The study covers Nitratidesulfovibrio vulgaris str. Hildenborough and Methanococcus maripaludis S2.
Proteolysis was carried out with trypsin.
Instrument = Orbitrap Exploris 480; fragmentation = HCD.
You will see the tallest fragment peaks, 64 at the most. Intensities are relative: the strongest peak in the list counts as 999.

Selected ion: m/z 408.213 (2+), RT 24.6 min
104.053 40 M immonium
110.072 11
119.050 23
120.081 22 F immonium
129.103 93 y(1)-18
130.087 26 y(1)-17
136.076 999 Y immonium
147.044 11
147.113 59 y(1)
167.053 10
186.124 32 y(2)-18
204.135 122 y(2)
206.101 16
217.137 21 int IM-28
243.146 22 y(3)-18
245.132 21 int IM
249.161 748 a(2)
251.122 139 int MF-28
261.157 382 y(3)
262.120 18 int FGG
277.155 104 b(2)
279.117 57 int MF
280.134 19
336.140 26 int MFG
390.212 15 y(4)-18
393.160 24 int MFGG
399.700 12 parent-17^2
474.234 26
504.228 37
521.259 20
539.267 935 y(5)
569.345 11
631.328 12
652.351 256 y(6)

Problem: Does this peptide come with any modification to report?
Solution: No.

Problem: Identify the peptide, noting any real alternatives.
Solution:
* YIMFGGK (prob. 0.99)

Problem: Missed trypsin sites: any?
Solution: Missed cleavages: none.

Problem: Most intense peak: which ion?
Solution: That peak, m/z 136.076, is Y immonium: the immonium ion of tyrosine.

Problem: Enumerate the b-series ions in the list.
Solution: b2.